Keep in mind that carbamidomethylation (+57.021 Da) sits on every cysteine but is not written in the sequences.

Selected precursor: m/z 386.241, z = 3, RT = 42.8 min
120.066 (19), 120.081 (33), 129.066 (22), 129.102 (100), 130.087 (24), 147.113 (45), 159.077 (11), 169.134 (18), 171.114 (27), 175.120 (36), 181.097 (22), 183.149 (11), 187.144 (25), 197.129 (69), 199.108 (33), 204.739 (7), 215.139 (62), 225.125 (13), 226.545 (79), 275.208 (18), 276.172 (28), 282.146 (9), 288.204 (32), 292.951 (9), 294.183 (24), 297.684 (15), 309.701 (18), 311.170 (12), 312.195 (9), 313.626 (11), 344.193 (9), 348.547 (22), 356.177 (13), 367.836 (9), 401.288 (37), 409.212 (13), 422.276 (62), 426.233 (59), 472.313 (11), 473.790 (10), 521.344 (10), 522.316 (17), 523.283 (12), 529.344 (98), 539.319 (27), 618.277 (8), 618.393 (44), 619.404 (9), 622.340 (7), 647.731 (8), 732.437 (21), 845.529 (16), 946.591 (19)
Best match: IPTLNPVFKK (confidence 99%)
Mods: none
Molecular formula: C56H93N13O13
Calculated mass: 1155.7016 Da
Share of listed intensity explained: 43%
Source protein: acetyl-CoA C-acetyltransferase (FOMPIDRAFT_1025840, S8DPX5)
Residues: 253-262
Observed mass: 1155.701 Da
Matched peaks:
y1 147.113
y2 275.208
y3 422.276
y4 521.344
y5 618.393
y5²⁺ 309.701
y6 732.437
y7 845.529
y8²⁺ 473.790
y9²⁺ 522.316
y9³⁺ 348.547
b3 312.195
b5 539.319
y1-H2O 129.102
y1-NH3 130.087
b3-H2O 294.183
a2 183.149
internal NPV 311.170
internal PTLN 426.233
internal PTLNP 523.283
F immonium 120.081

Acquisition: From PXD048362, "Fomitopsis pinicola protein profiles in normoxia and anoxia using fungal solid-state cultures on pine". The biological source of the sample is Fomitopsis pinicola. Protease for the digest: trypsin. MS instrument: Orbitrap Exploris 480.